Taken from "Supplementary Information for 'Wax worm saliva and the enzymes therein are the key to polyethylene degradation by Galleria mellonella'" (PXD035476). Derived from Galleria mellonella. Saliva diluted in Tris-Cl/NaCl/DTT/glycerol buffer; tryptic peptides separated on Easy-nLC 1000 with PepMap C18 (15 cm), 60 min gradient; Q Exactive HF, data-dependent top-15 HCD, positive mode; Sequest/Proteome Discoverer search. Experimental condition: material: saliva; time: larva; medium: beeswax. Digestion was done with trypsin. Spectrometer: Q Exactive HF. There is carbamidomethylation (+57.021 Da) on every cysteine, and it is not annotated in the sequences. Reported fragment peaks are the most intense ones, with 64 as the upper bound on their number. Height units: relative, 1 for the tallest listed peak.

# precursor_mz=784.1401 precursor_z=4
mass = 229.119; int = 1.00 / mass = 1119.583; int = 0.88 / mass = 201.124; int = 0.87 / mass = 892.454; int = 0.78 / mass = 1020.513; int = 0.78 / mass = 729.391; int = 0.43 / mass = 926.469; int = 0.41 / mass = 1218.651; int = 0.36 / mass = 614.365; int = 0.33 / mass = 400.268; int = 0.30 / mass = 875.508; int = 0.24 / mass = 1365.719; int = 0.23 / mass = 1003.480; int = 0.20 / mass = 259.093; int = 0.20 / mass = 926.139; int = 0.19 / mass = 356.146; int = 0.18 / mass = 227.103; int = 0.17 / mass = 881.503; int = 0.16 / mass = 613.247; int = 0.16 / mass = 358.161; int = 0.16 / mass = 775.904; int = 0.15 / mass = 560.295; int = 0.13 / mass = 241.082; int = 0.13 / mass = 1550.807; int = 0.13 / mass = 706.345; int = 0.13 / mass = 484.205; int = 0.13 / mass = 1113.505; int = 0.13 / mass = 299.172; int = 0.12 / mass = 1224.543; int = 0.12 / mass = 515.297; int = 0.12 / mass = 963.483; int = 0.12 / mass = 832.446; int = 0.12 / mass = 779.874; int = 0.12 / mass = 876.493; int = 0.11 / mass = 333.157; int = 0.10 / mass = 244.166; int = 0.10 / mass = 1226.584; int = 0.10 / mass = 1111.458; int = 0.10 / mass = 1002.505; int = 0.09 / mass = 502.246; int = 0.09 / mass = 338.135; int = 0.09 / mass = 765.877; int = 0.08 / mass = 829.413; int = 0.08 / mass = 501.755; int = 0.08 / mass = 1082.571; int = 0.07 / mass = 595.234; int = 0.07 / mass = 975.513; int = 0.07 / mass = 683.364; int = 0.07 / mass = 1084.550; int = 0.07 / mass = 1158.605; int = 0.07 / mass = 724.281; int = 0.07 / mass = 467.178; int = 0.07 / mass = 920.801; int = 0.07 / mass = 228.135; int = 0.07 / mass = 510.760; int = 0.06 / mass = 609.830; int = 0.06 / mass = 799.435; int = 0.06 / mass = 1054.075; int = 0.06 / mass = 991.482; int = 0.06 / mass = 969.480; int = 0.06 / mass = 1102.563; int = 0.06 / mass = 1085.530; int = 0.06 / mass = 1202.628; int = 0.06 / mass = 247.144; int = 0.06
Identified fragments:
244.166 y2 +PK
400.268 y3 +R
515.297 y4 +D
614.365 y5 +V
729.391 y6 +D
892.454 y7 +Y
1020.513 y8 +Q
510.760 y8++
1119.583 y9 +V
560.295 y9++
1218.651 y10 +V
609.830 y10++
1365.719 y11 +F
683.364 y11++
1550.807 y13 +GQ
775.904 y13++
832.446 y14++ +L
1082.571 y19++
926.139 y24+++
229.119 b2 +VE
358.161 b3 +E
299.172 y5-NH3++
1002.505 y8-H2O
1003.480 y8-NH3
501.755 y8-H2O++
502.246 y8-NH3++
1102.563 y9-NH3
201.124 a2
227.103 int. EP
228.135 int. VQ
241.082 int. EE-H2O
247.144 int. FV
259.093 int. EE
333.157 int. GQF
338.135 int. EEP-H2O
356.146 int. EEP
484.205 int. PEEQ
613.247 int. PEEQE
926.469 y24+++ iso1
Ranked matches:
- VEEPEEQESKDGILGQFVVQYDVDRPK | 99%
Modified residues: none
Formula: C137H213N35O49
Calculated mass: 3132.5251 Da
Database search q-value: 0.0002
Organism: Galleria mellonella
Neutral mass: 3132.531 Da
Stretches of unproven order: V1-E2, P4-E8, S9-I13, G15-Q16, P26-K27